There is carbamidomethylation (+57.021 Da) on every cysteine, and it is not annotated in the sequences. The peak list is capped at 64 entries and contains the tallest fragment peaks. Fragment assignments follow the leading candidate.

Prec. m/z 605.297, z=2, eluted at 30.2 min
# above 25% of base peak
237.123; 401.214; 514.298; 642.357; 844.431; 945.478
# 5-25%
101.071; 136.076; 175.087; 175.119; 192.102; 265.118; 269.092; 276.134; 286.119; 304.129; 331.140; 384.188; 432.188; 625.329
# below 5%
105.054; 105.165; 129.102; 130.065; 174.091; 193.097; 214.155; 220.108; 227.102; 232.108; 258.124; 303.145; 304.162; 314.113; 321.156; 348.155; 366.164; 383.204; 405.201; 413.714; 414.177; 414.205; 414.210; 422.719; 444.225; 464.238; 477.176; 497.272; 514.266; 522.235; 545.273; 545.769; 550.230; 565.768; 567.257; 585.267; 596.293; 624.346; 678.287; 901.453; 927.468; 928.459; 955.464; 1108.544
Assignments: y1 = 175.119, y2 = 304.162, y3 = 401.214, y4 = 514.298, y5 = 642.357, y6 = 844.431, y6++ = 422.719, y7 = 945.478, y8 = 1108.544, b2 = 265.118, b3 = 366.164, y3-H2O = 383.204, y3-NH3 = 384.188, y4-NH3 = 497.272, y5-H2O = 624.346, y5-NH3 = 625.329, y6-H2O++ = 413.714, y6-NH3++ = 414.205, y7-H2O = 927.468, y7-NH3 = 928.459, y7-H2O++ = 464.238, y8-H2O++ = 545.769, b3-H2O = 348.155, b4-H2O = 550.230, b5-H2O = 678.287, a2 = 237.123, precursor-H2O++ = 596.293, int(PE) = 227.102, int(TW[Oxidation]-CO) = 276.134, int(TW[Oxidation]-H2O) = 286.119, int(W[Oxidation]Q-CO) = 303.145, int(TW[Oxidation]) = 304.129, int(W[Oxidation]Q) = 331.140, int(TW[Oxidation]Q-H2O) = 414.177, int(TW[Oxidation]Q) = 432.188, int(W[Oxidation]QI) = 444.225, int(TW[Oxidation]QI) = 545.273, Q immonium = 101.071, Y immonium = 136.076
Call: TYTW[Oxidation]QIPER
Assignment confidence: 0.90
PTMs: oxidation on W4
Formula: C55H80N14O17
Theoretical neutral mass: 1208.5826 Da
Intensity explained: 87%

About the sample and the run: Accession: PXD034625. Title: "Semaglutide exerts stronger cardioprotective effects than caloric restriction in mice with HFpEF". The specimen is from Mus musculus. Aged female mice were fed a high-fat diet with angiotensin II infusion to model HFpEF, then treated with semaglutide, vehicle or pair feeding, and compared with chow controls. Left ventricle and plasma proteomes were measured. Sample conditions: material: blood plasma. Protein digestion was performed with trypsin. These are HCD spectra.